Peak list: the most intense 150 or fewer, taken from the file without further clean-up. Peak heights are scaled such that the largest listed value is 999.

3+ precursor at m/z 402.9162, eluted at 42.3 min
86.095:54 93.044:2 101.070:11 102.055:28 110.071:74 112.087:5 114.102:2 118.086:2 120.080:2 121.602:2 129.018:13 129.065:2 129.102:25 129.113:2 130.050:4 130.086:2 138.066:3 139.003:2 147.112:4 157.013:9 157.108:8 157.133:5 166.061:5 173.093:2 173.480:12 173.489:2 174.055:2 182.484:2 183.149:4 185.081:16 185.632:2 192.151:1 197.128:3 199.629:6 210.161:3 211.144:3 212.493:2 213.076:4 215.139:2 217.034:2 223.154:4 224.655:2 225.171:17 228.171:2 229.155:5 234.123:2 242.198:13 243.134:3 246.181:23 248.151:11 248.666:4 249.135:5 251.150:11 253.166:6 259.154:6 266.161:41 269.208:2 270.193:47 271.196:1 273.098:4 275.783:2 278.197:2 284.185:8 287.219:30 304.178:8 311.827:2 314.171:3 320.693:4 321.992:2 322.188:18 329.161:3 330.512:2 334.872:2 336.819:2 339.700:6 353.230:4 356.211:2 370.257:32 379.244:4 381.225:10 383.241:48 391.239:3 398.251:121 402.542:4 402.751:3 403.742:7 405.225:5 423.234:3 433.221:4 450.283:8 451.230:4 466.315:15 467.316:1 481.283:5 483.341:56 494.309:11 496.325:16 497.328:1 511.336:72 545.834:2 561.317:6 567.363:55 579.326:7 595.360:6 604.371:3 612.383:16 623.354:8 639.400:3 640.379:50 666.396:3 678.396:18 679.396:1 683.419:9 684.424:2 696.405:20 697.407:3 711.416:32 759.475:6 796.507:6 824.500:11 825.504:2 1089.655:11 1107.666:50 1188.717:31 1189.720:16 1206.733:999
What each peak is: 118.086 (y1+ +V) | 246.181 (y2+ +K) | 383.241 (y3+ +H) | 496.325 (y4+ +I) | 248.666 (y4++) | 567.363 (y5+ +A) | 284.185 (y5++) | 696.405 (y6+ +E) | 270.193 (b2+ +RL) | 398.251 (b3+ +Q) | 199.629 (b3++) | 511.336 (b4+ +L) | 640.379 (b5+ +E) | 320.693 (b5++) | 711.416 (b6+ +A) | 356.211 (b6++) | 824.500 (b7+ +I) | 481.283 (b8++ +H) | 1089.655 (b9+ +K) | 228.171 (y2-H2O+) | 229.155 (y2-NH3+) | 678.396 (y6-H2O+) | 339.700 (y6-H2O++) | 253.166 (b2-NH3+) | 381.225 (b3-NH3+) | 494.309 (b4-NH3+) | 623.354 (b5-NH3+) | 129.113 (a1+) | 242.198 (a2+) | 370.257 (a3+) | 483.341 (a4+) | 612.383 (a5+) | 683.419 (a6+) | 796.507 (a7+) | 1206.733 (precursor+) | 314.171 (internal-LEA) | 322.188 (internal-AIH) | 379.244 (internal-IHK) | 450.283 (internal-AIHK) | 451.230 (internal-EAIH) | 86.095 (imm(L/I)) | 101.070 (imm(Q)) | 102.055 (imm(E)) | 110.071 (imm(H)) | 112.087 (imm(R-NH3)) | 271.196 (b2+ iso1) | 497.328 (y4+ iso1) | 679.396 (y6-H2O+ iso1) | 684.424 (a6+ iso1) | 697.407 (y6+ iso1) | 825.504 (b7+ iso1)
Matches:
#1 RLQLEAIHKV: very high, 99%
Formula: C54H95N17O14
Monoisotopic mass: 1205.7244 Da
Precursor mass error: +1.9 ppm
Share of listed intensity explained: 80%
Bonds covered: 8 of 9
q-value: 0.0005
Organism: Homo sapiens
Neutral mass: 1205.727 Da

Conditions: The sample material stems from Homo sapiens. The sample: run type: fraction series; strain: SK-N-MC expressing HLA-A*02:01; material: cells; health: Ewing sarcoma; treatment: untreated; extract: HLA class I peptides (bb7.2 immunoprecipitation); fraction: 9. No enzymatic digestion preceded the measurement of these peptides. Instrument | Orbitrap Fusion.